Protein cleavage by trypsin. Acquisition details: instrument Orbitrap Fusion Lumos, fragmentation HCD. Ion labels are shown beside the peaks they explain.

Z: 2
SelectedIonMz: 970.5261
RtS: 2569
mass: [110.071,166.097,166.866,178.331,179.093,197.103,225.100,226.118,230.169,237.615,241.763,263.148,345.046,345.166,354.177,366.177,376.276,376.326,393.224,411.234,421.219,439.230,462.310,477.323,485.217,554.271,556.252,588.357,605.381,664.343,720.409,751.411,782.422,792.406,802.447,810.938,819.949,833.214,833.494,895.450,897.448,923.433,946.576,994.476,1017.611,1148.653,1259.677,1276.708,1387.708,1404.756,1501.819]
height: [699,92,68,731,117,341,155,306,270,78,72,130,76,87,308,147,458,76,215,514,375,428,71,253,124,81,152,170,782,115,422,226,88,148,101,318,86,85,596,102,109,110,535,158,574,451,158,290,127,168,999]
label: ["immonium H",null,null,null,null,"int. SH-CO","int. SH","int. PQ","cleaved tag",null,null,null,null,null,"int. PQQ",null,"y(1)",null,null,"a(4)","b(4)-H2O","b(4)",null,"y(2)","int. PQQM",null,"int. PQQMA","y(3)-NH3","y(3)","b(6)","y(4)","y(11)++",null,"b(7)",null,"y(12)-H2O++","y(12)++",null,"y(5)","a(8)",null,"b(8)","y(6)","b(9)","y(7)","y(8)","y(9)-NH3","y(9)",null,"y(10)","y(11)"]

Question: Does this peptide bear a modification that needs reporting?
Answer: Yes; a TMT 6/10/11-plex tag on K15.

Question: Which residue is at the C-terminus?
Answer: It is lysine (K).

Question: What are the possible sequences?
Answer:
  TLSHPQQMALLDQTK[+229.1629]: firm

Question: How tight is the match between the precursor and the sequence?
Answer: Expected m/z 970.5273; deviation -1.2 ppm.

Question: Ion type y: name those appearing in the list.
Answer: y1, y2, y3, y4, y5, y6, y7, y8, y9, y10, y11 and y12.

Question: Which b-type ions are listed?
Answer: b4, b6, b7, b8 and b9.

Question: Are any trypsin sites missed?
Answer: No site was missed.